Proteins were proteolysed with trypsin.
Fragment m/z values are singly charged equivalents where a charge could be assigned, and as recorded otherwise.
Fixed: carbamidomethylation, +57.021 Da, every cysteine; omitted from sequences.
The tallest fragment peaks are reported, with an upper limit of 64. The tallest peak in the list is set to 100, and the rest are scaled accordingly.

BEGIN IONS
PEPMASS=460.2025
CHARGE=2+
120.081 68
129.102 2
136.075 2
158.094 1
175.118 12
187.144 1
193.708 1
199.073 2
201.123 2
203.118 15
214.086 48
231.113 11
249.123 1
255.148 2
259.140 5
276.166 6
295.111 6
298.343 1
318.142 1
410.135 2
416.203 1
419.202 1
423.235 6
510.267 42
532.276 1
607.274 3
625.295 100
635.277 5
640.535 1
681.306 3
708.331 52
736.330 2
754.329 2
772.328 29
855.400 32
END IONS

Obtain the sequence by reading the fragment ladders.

Given a precursor m/z of 460.2025 and a charge of 2+, the neutral mass equals 918.390 Da.

y ions read from the C-terminal end; the starting point is water plus a proton (19.018):
y1 175.118: +156.100 = R
y2 276.166: +101.048 = T
y3 423.235: +147.069 = F
y4 510.267: +87.032 = S
y5 625.295: +115.028 = D
y6 772.328: +147.033 = M(+15.99)
Last y -> MH+ (whole peptide): 147.07 = F

The b series is read from the N-terminus and starts from a proton (1.007):
b2 295.111: +294.104 = a gap, perhaps F + M(+15.99), or M + Y
b3 410.135: +115.024 = D

The matched peptide is FM(ox)DSFTR, calculated mass 918.391 Da.

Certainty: 0.99
Explained peaks:
mz,ion
120.081,immonium F
158.094,y1-NH3
175.118,y1
231.113,b2-CH4SO
249.123,int(FT)
259.140,y2-NH3
276.166,y2
295.111,b2
410.135,b3
423.235,y3
510.267,y4
625.295,y5
708.331,y6-CH4SO
772.328,y6